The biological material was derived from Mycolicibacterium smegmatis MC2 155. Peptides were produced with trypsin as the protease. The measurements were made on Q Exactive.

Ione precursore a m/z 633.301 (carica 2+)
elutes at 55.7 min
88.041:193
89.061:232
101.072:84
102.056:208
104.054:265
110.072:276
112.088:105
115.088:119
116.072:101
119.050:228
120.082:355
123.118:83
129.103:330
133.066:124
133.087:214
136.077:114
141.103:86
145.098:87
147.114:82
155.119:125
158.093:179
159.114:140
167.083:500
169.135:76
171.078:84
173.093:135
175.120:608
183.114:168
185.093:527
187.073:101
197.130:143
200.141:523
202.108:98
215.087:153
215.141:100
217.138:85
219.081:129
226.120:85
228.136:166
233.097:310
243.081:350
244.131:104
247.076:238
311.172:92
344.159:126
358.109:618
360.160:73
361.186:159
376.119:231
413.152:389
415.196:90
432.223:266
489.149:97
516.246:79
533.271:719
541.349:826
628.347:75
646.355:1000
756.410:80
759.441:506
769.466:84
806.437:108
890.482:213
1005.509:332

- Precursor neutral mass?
  1264.587 Da, found by subtracting 1.00728 from the m/z and multiplying the difference by 2.

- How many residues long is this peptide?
  11 amino acid residues.

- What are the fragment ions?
  175.12 (y1), 361.19 (y3), 432.22 (y4), 533.27 (y5), 646.36 (y6), 759.44 (y7), 890.48 (y8), 1005.51 (y9), 376.12 (b3), 158.09 (y1-NH3), 344.16 (y3-NH3), 415.20 (y4-NH3), 516.25 (y5-NH3), 628.35 (y6-H2O), 243.08 (b2-H2O), 358.11 (b3-H2O), 489.15 (b4-H2O), 102.06 (a1), 233.10 (a2), 145.10 (TA-CO internal), 173.09 (TA internal), 187.07 (GE internal), 197.13 (LT-H2O internal), 215.14 (LT internal), 219.08 (MD-CO internal), 247.08 (MD internal), 360.16 (DML internal), 88.04 (imm(D)), 104.05 (imm(M)), 112.09 (imm(R-NH3))

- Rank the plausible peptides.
  EMDMLLTAGER (very high, 99%)

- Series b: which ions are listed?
  b3.

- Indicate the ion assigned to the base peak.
  The signal at m/z 646.355 is annotated y6: the last 6 residues (LTAGER), charge 1+.

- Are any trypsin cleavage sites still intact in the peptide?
  None.

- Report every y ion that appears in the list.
  y1, y3, y4, y5, y6, y7, y8 and y9.